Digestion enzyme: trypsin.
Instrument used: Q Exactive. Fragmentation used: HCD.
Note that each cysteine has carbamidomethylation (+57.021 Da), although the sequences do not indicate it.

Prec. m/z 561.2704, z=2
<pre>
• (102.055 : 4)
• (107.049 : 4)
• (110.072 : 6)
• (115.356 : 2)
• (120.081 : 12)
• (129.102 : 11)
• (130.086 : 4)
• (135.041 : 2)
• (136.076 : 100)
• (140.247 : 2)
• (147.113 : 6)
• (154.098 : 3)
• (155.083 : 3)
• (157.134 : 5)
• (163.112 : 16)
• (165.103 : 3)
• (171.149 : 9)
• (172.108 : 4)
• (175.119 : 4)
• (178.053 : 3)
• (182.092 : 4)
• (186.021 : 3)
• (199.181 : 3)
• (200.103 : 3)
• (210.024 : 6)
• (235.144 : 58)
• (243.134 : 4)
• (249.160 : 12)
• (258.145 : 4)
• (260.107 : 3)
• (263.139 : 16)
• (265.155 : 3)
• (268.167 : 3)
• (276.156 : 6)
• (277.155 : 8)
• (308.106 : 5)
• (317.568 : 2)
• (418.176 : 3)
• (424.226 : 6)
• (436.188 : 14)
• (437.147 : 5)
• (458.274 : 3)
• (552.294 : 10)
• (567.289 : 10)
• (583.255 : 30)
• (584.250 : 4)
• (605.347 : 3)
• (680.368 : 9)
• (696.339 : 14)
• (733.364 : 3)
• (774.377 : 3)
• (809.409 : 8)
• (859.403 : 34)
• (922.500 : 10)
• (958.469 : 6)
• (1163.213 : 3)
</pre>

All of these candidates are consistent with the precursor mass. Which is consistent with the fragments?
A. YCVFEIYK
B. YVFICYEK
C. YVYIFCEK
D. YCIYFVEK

Answer: C
Series b and y, matched ions: 3 for A, 5 for B, 8 for C and 3 for D.

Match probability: 99%
Labelled peaks: y1 at 147.113, y2 at 276.156, y3 at 436.188, y4 at 583.255, y5 at 696.339, y6 at 859.403, y7 at 958.469, b2 at 263.139, y1-18 at 129.102, y1-17 at 130.086, y2-18 at 258.145, y3-18 at 418.176, a2 at 235.144, int. YI-28 at 249.160, int. YI at 277.155, int. FC at 308.106, int. YIF at 424.226, int. FCE at 437.147, int. YIFC at 584.250, imm E at 102.055, imm F at 120.081, imm Y at 136.076